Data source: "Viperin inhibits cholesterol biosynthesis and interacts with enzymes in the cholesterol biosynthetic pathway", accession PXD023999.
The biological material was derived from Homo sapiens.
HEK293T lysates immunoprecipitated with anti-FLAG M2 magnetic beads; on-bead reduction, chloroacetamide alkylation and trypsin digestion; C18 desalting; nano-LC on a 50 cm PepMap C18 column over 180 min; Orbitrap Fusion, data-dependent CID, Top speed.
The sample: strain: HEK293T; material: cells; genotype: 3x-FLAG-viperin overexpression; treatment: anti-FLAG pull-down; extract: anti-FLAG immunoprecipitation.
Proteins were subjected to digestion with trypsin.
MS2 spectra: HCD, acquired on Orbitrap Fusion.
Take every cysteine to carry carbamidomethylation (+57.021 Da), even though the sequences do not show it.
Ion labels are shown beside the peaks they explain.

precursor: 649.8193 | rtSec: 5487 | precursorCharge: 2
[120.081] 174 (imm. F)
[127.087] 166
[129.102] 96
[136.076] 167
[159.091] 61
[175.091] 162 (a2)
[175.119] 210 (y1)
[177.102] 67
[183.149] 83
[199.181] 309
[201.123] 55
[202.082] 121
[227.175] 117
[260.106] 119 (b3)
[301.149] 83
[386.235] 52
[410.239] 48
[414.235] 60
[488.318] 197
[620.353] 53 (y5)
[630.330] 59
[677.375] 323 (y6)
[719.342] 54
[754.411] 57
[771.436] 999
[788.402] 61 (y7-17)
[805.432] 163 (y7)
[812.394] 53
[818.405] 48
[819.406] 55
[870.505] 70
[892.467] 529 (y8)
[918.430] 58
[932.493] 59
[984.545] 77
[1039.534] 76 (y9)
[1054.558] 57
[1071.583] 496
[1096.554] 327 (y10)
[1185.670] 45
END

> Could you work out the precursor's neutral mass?
1297.624 Da; that is (m/z − 1.00728) times 2.

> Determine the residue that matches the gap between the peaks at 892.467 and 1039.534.
A difference of 147.067 is observed; it matches phenylalanine (F), residue mass 147.068.

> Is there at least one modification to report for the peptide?
Negative.

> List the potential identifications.
AMGFSQGGQFLR, near certain